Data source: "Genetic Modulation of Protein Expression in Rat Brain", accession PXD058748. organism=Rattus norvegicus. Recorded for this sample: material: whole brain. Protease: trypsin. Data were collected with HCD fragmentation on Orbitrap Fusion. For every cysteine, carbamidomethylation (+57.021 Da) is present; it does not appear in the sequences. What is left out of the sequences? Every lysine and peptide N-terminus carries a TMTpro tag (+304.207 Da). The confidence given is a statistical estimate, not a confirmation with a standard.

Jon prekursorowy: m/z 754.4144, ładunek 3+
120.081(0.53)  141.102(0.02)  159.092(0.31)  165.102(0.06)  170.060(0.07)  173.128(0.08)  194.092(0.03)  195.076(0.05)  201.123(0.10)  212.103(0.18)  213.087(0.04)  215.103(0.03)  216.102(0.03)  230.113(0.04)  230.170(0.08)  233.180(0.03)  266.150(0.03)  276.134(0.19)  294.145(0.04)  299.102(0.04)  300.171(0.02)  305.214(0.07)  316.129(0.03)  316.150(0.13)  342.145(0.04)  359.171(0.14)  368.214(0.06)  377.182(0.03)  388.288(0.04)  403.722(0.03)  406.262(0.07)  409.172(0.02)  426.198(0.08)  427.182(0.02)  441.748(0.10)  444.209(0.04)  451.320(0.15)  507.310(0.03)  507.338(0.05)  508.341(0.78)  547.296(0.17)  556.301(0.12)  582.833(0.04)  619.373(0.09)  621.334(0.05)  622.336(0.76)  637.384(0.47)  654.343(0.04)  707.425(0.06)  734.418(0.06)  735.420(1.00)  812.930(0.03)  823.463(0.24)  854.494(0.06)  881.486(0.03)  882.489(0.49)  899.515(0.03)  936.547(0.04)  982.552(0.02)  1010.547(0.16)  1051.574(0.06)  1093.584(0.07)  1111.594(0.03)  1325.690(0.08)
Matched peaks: F immonium = 120.08, W immonium = 159.09, int. TV-CO = 173.13, int. TV = 201.12, int. QT-H2O = 212.10, int. VD = 215.10, int. QT = 230.11, int. FQ = 276.13, int. LW = 300.17, cleaved tag = 305.21, int. WE = 316.13, int. TVD = 316.15, int. FQT-H2O = 359.17, int. FQT = 377.18, y4-NH3++ = 403.72, b1 = 406.26, int. QTVD = 444.21, y1 = 451.32, b2 = 507.31, y2 = 508.34, y3-H2O = 619.37, b3 = 622.34, y3 = 637.38, a4 = 707.43, b4 = 735.42, y4 = 823.46, a5 = 854.49, b5 = 882.49, y5 = 936.55, a6 = 982.55, b6 = 1010.55, y6 = 1051.57, b7-H2O = 1093.58, b7 = 1111.59, b9 = 1325.69
Call: TTDIFQTVDLWEGK - secure, 99%
Modified residues: only the fixed ones
Calculated monoisotopic mass: 2260.2236 Da
Precursor mass error: -1.0 ppm
Explained intensity: 81%
Cleavages seen: 13 of 13
Precursor neutral mass: 2260.221 Da
Order not shown by the fragments: none